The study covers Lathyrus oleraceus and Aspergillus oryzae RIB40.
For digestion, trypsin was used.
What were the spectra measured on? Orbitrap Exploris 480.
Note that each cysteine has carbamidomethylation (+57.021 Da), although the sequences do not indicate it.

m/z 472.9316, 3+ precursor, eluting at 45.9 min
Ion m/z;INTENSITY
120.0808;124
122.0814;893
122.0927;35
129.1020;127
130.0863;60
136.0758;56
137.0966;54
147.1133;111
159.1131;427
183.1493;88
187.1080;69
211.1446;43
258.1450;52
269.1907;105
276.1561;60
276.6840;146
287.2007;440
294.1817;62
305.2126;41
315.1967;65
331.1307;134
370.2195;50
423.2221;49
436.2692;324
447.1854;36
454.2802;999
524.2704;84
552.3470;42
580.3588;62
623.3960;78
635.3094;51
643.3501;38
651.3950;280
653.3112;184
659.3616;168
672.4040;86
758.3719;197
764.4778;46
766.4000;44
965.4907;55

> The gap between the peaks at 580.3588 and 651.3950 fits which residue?
The spacing of 71.0362 matches alanine (A), whose residue mass is 71.0371.

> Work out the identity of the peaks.
* 147.1133 = y1 +K
* 276.1561 = y2 +E
* 423.2221 = y3 +F
* 524.2704 = y4 +T
* 653.3112 = y5 +E
* 766.4000 = y6 +I
* 659.3616 = y11^2+
* 370.2195 = b3 +VNR
* 580.3588 = b5 +PL
* 651.3950 = b6 +A
* 764.4778 = b7 +I
* 129.1020 = y1-18
* 130.0863 = y1-17
* 258.1450 = y2-18
* 635.3094 = y5-18
* 623.3960 = a6
* 120.0808 = immonium F

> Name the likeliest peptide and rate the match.
VNRPLAIETFEK, probability 99%

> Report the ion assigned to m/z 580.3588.
m/z 580.3588 = b5; the first 5 residues (VNRPL), charge 1+.

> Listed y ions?
y1, y2, y3, y4, y5, y6 and y11.

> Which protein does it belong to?
Leucine aminopeptidase 2 (AO090011000940, Q2TZ99, Aspergillus oryzae), residues 581 to 592.